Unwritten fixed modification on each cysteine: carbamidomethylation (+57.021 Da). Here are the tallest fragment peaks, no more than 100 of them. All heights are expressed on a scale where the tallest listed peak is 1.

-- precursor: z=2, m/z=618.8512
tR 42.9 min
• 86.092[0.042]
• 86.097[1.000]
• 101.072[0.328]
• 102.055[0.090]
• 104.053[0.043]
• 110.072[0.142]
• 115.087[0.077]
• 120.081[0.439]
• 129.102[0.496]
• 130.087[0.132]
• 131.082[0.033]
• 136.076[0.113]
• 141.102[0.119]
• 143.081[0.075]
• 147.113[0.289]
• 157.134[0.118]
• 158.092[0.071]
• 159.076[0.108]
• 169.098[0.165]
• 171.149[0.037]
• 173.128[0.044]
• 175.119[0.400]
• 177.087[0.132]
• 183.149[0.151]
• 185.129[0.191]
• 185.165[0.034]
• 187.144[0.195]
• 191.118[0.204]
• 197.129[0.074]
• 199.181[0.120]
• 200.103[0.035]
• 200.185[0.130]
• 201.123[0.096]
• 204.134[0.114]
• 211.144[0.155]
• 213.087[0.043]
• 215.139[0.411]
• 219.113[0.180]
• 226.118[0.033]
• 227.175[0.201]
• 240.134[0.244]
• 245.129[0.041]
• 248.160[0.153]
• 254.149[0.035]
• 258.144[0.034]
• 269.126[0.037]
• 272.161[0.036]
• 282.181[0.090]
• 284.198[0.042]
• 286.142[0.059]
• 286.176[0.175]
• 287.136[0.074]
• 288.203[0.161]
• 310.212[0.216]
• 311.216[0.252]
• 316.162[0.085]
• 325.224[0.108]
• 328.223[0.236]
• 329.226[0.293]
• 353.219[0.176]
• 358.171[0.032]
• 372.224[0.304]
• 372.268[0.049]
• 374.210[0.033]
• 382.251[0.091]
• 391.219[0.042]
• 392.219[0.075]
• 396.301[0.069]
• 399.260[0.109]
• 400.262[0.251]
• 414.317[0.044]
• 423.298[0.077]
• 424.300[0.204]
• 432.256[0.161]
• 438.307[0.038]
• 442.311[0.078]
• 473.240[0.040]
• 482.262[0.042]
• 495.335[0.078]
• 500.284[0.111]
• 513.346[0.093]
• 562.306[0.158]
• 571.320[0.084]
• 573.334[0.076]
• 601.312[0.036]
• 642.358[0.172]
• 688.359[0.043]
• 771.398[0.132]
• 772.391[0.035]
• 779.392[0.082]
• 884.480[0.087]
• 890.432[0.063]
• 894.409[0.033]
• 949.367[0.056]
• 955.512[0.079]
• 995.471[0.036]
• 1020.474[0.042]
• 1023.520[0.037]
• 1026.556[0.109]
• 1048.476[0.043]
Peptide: LPAALEAAGAPAGK (99%)
Modified residues: none
Monoisotopic mass: 1235.6874 Da
Error: +0.4 ppm
Bonds covered: 11 of 13
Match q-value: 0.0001
Source protein: ATP-dependent helicase, DEAD/DEAH-box family (dedA, Q1D015)
Position in protein: 657-670
Taxon: Myxococcus xanthus
Order not fixed by the main ion series: G9-A10, P11-A12
Explained peaks: y1 = 147.11 | y2 = 204.13 | y4 = 372.22 | y6 = 500.28 | y7 = 571.32 | y8 = 642.36 | y9 = 771.40 | y10 = 884.48 | y11 = 955.51 | y12 = 1026.56 | y13^2+ = 562.31 | b2 = 211.14 | b3 = 282.18 | b4 = 353.22 | y1-H2O = 129.10 | y1-NH3 = 130.09 | y3-NH3 = 258.14 | a2 = 183.15 | a4 = 325.22 | internal AAG = 200.10 | internal GAP = 226.12 | internal PAA = 240.13 | internal PAALE = 482.26 | immonium L/I = 86.10 | immonium E = 102.06

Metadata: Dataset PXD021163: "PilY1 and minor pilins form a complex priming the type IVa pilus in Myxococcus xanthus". The sample was sourced from Myxococcus xanthus DK 1622. Protease used: trypsin. Measurements were performed with Q Exactive as the instrument.